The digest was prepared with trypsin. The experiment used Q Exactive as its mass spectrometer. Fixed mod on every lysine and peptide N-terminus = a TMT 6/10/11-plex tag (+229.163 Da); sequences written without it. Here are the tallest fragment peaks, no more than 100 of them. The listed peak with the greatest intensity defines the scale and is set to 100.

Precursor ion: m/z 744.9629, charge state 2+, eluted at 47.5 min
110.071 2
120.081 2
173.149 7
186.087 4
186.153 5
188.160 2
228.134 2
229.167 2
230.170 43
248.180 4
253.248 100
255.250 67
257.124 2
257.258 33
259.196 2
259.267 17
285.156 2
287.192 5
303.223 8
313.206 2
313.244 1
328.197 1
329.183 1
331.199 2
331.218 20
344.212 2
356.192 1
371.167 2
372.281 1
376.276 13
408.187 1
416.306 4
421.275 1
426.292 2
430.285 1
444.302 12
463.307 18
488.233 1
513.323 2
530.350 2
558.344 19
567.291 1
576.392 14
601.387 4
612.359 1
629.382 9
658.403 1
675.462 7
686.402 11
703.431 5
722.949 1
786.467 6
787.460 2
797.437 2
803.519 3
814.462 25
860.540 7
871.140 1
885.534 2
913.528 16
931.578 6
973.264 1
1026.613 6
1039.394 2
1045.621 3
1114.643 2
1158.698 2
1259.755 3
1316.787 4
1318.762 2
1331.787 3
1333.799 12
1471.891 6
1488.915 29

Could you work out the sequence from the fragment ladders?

Precursor: m/z 744.9629; charge: 2+; neutral mass: 1487.911 Da.

y ladder as read from the C-terminus, with water plus a proton (19.018) as the base:
y1 376.276: +357.258 = K(+229.16)
y2 463.307: +87.031 = S
y3 576.392: +113.085 = L/I
y4 675.462: +99.070 = V
y5 803.519: +128.057 = Q
y6 860.540: +57.021 = G
y7 931.578: +71.038 = A
y8 1045.621: +114.043 = N
y9 1158.698: +113.077 = L/I
From the final y ion to the whole peptide (MH+): 330.22 = T with the terminal +229.16

b ions in order from the N-terminus, measured from a proton (1.007):
b1 331.218: +330.211 = T with the terminal +229.16
b2 444.302: +113.084 = L/I
b3 558.344: +114.042 = N
b4 629.382: +71.038 = A
b5 686.402: +57.020 = G
b6 814.462: +128.060 = Q
b7 913.528: +99.066 = V
b8 1026.613: +113.085 = L/I
The last b ion falls 444.29 short of MH+ minus water, which corresponds to a gap consistent with K(+229.16) + S

The peptide TLNAGQVISK is the match, with a theoretical mass of 1487.908 Da. The ladders do not distinguish L from I.

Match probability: 0.99
Marked peaks:
| m/z | ion |
|---|---|
| 230.170 | intact tag |
| 257.124 | internal-AGQ |
| 285.156 | internal-GQV |
| 303.223 | a1 |
| 331.218 | b1 |
| 356.192 | internal-LNAG |
| 371.167 | internal-NAGQ |
| 376.276 | y1 |
| 416.306 | a2 |
| 426.292 | b2-H2O |
| 444.302 | b2 |
| 463.307 | y2 |
| 530.350 | a3 |
| 558.344 | b3 |
| 576.392 | y3 |
| 601.387 | a4 |
| 612.359 | b4-NH3 |
| 629.382 | b4 |
| 675.462 | y4 |
| 686.402 | b5 |
| 786.467 | a6 |
| 797.437 | b6-NH3 |
| 803.519 | y5 |
| 814.462 | b6 |
| 860.540 | y6 |
| 885.534 | a7 |
| 913.528 | b7 |
| 931.578 | y7 |
| 1026.613 | b8 |
| 1045.621 | y8 |
| 1158.698 | y9 |
| 1488.915 | precursor |